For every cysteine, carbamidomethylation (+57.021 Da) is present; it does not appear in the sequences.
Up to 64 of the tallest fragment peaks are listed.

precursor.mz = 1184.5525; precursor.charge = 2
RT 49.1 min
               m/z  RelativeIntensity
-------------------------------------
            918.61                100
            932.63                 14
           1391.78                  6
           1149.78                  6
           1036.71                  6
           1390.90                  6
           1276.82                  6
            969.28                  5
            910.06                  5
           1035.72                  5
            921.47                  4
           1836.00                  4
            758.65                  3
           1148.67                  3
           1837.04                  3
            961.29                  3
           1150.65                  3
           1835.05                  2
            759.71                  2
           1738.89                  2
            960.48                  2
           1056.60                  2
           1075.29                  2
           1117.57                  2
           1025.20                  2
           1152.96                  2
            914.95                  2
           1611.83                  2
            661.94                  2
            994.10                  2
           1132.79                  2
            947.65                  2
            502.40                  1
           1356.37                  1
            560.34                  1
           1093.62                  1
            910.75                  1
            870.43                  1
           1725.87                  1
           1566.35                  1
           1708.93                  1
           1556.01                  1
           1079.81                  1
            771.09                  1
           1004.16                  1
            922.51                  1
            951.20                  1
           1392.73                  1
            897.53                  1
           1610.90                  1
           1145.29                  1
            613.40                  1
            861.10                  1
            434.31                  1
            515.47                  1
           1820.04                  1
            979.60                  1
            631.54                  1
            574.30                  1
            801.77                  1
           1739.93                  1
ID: (fo)-SSTETPPSYNQLNYNENLLR, probability 0.10 or SS(fo)TETPPSYNQLNYNENLLR, probability 0.10 or S(fo)STETPPSYNQLNYNENLLR, probability 0.10 or SST(fo)ETPPSYNQLNYNENLLR, probability 0.05
Same sequence; the site is what is uncertain.
Neutral mass: 2367.090 Da
Annotated peaks (top candidate):
y6+	758.65
y7+	921.47
y7+ isotope	922.51
b9-H2O+	960.48
y8+	1035.72
y9+	1148.67
y10+	1276.82
y11+	1390.90
y15+	1835.05
b16-H2O+	1836.00
b16-H2O+ isotope	1837.04

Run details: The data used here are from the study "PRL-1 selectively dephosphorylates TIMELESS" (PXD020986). The sample was taken from Drosophila melanogaster. Experimental condition: strain: S2; material: cells, immunoprecipitated gel band. The enzyme used for digestion was trypsin. The spectra come from LTQ Orbitrap Elite, and fragmentation was by CID. Fragments were measured at unit resolution, so match them within 0.5 m/z.